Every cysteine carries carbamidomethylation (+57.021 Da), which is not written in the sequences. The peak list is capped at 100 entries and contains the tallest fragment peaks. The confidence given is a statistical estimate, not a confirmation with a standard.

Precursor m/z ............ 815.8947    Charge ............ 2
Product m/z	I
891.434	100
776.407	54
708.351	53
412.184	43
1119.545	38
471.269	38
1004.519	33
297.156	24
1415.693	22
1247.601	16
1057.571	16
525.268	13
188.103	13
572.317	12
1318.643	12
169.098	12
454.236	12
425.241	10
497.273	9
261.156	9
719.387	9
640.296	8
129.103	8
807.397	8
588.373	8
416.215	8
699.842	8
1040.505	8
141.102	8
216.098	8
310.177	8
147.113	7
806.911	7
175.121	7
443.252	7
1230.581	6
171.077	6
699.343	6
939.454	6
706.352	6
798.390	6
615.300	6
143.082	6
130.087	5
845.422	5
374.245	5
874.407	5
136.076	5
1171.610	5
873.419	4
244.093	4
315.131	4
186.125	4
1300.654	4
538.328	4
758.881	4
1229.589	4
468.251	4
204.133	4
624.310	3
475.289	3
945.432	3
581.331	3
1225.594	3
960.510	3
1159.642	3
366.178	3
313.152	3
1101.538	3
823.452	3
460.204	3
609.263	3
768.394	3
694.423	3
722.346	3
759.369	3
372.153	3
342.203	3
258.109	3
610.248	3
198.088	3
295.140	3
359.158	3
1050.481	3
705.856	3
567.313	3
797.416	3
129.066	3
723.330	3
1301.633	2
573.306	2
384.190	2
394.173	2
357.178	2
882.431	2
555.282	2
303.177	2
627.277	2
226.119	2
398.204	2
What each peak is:
* 175.121 = y1
* 303.177 = y2
* 471.269 = y4
* 572.317 = y5
* 719.387 = y6
* 776.407 = y7
* 891.434 = y8
* 1004.519 = y9
* 1119.545 = y10
* 1247.601 = y11
* 624.310 = y11^2
* 1318.643 = y12
* 1415.693 = y13
* 708.351 = y13^2
* 758.881 = y14^2
* 216.098 = b2
* 313.152 = b3
* 384.190 = b4
* 627.277 = b6
* 873.419 = y8-H2O
* 874.407 = y8-NH3
* 1101.538 = y10-H2O
* 1229.589 = y11-H2O
* 1230.581 = y11-NH3
* 615.300 = y11-H2O^2
* 699.343 = y13-H2O^2
* 699.842 = y13-NH3^2
* 198.088 = b2-H2O
* 295.140 = b3-H2O
* 366.178 = b4-H2O
* 609.263 = b6-H2O
* 610.248 = b6-NH3
* 722.346 = b7-H2O
* 723.330 = b7-NH3
* 188.103 = a2
* 141.102 = int(PA-CO)
* 169.098 = int(PA)
* 244.093 = int(QD)
* 297.156 = int(PAQ)
* 315.131 = int(AQD)
* 357.178 = int(QDI)
* 398.204 = int(TPAQ)
* 412.184 = int(PAQD)
* 525.268 = int(PAQDI)
* 640.296 = int(PAQDID)
Putative IDs:
1. NTPAQDIDGFTPAQR | 0.99
Mods: none
Chemical formula: C69H107N21O25
Matched intensity: 69%
Cleavages seen: 13 of 14
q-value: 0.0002
Source protein: Endopeptidase PepO (pepO, D8DW82)
Protein positions: 595-609
Taxon: Segatella baroniae
Measured neutral mass: 1629.775 Da
Order not shown by the fragments: P12-A13

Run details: Species sampled: Segatella baroniae B14. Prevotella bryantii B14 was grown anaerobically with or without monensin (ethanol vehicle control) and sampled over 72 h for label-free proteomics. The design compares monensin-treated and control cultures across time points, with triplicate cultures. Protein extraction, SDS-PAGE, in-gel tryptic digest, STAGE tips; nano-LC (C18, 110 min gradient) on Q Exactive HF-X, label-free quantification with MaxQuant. Experimental condition: strain: B14; material: cells; medium: M2-B. Proteins were proteolysed with trypsin. These are HCD spectra.